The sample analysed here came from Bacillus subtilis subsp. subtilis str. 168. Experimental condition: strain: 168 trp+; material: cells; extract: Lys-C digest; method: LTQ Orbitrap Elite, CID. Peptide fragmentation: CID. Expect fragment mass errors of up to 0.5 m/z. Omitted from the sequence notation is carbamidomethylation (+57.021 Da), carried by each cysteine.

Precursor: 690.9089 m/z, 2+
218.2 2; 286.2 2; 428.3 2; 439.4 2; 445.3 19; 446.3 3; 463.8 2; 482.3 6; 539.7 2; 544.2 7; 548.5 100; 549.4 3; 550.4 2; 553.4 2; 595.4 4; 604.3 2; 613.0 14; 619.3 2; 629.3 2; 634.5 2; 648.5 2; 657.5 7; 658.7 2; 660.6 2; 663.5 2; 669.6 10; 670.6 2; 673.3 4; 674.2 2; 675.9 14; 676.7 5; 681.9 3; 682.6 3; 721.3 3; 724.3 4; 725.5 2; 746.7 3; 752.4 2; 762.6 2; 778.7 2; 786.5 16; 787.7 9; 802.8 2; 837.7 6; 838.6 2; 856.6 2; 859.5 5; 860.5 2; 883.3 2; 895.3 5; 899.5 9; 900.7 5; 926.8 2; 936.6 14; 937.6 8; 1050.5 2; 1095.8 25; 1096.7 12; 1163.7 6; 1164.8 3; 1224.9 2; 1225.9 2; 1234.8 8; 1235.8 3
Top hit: (carb)-IEPVIEIVNIAK (high, 90%)
Calculated mass: 1379.8024 Da; Mass error: +0.6 ppm; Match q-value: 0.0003; Observed mass: 1379.803 Da
Ions assigned: 548.5 [y10++], 1095.8 [y10], 445.3 [y4], 786.5 [y7], 936.6 [b8], 613.0 [y11++], 1096.7 [y10 M+1], 899.5 [y8], 787.7 [y7 M+1], 1234.8 [b11], 937.6 [b8 M+1], 657.5 [y6], 544.2 [y5], 1163.7 [b10], 482.3 [b4], 900.7 [y8 M+1], 595.4 [b5], 724.3 [b6], 446.3 [y4 M+1], 1235.8 [b11 M+1], 1164.8 [b10 M+1], 286.2 [b2], 1224.9 [y11], 725.5 [b6 M+1], 658.7 [y6 M+1], 218.2 [y2]